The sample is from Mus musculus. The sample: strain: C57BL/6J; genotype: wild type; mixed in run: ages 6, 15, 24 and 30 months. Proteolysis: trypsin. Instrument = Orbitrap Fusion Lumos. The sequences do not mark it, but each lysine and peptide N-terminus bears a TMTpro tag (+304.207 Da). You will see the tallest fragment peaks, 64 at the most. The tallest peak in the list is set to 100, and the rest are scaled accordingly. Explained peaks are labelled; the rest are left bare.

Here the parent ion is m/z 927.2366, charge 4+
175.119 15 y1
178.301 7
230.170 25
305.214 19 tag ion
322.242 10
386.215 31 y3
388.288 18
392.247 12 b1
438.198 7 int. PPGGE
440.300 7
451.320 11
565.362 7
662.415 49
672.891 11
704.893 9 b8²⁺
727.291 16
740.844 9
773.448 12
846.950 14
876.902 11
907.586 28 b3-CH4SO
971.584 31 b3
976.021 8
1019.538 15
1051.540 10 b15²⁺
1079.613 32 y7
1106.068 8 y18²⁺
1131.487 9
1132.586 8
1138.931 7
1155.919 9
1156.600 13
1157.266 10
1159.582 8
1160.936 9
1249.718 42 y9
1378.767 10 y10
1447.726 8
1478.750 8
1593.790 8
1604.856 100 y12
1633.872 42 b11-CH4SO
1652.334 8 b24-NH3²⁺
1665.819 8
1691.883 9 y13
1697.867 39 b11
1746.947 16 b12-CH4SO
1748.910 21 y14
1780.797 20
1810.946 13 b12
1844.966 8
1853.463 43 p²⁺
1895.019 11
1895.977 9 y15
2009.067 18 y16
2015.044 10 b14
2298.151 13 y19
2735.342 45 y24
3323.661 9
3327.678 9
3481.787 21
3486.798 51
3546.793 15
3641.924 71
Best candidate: SM[+15.9949]KPPGGESSDLFGSPEEGISSSKPNR
Chance of being right: 99%
Formula: C140[13C]21H260N36[15N]6O54S
Mass error: +1.0 ppm
Explained intensity: 54%
Bond coverage: 14 of 26
Taxon: Mus musculus
Precursor neutral mass: 3704.917 Da
Order not shown by the fragments: M2-K3, P4-E8, S10-D11, P16-E17, G19-I20, S21-K24, P25-N26